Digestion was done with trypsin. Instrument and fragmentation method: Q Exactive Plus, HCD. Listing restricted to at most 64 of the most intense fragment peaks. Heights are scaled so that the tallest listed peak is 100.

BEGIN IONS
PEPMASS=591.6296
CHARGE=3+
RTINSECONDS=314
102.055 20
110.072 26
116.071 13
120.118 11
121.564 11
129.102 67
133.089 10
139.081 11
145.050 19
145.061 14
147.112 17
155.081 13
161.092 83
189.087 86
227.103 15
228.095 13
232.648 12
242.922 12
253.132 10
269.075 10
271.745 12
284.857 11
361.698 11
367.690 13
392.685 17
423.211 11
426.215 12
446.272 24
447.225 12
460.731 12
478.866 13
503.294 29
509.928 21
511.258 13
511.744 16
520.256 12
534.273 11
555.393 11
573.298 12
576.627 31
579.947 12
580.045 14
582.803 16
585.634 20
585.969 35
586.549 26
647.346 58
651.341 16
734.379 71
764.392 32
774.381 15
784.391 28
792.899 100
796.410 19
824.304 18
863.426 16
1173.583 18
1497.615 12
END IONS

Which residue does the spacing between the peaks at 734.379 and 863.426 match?
A difference of 129.047 is observed; it matches glutamate (E), residue mass 129.043.

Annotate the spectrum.
147.112 = y1 +K | 446.272 = y3 +K[GG]G | 503.294 = y4 +G | 647.346 = y6 +GS | 734.379 = y7 +S | 367.690 = y7^2 | 863.426 = y8 +E | 1173.583 = y11 +PVN | 651.341 = y12^2 +K | 764.392 = y14^2 +PE | 509.928 = y14^3 | 792.899 = y15^2 +G | 189.087 = b2 +TS | 796.410 = b8 | 520.256 = b10^2 +NE | 129.102 = y1-H2O | 573.298 = y5-NH3 | 423.211 = y8-H2O^2 | 784.391 = y15-NH3^2 | 228.095 = b3-H2O | 447.225 = b9-NH3^2 | 511.258 = b10-H2O^2 | 511.744 = b10-NH3^2 | 161.092 = a2 | 585.634 = prec-H2O^3 | 145.061 = internal-SG | 155.081 = internal-GP | 227.103 = internal-PE | 102.055 = E immonium | 585.969 = prec-H2O^3 iso1

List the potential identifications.
TSGPEKPVNESGSGK[GG]GK
Reliability: 98%